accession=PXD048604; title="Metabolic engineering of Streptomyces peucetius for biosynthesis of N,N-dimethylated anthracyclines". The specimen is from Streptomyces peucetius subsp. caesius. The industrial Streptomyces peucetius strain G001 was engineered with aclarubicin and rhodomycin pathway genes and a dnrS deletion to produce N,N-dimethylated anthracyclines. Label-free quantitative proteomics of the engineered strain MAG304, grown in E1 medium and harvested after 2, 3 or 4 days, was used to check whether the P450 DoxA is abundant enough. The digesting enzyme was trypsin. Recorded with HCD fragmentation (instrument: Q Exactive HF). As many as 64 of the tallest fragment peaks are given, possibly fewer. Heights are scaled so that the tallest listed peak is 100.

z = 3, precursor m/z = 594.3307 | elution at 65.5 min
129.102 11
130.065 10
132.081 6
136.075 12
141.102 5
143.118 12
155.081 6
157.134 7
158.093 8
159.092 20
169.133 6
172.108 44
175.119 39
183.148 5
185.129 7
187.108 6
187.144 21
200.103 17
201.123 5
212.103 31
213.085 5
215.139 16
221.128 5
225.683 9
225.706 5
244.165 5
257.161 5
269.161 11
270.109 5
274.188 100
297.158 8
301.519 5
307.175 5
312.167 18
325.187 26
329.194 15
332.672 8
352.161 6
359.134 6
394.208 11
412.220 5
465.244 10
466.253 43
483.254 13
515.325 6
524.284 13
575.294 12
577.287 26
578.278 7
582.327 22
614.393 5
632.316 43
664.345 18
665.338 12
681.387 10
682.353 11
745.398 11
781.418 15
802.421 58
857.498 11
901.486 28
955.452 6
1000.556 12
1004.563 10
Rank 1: (cam)-AAPNLSAVVVGLGWDVR, 75%; none of these, 25%
Neutral mass: 1779.970 Da
Fragment annotation:
158.093	y1-NH3
159.092	imm(W)
172.108	a2
175.119	y1
200.103	b2
201.123	internal LS
212.103	internal PN
257.161	y2-NH3
269.161	a3
274.188	y2
297.158	b3
325.187	internal PNL
359.134	internal GWD
412.220	internal PNLS
483.254	internal PNLSA
524.284	b5
575.294	y4
582.327	internal PNLSAV
632.316	y5
664.345	b7-H2O
682.353	b7
745.398	y6
781.418	b8
802.421	y7
901.486	y8
1000.556	y9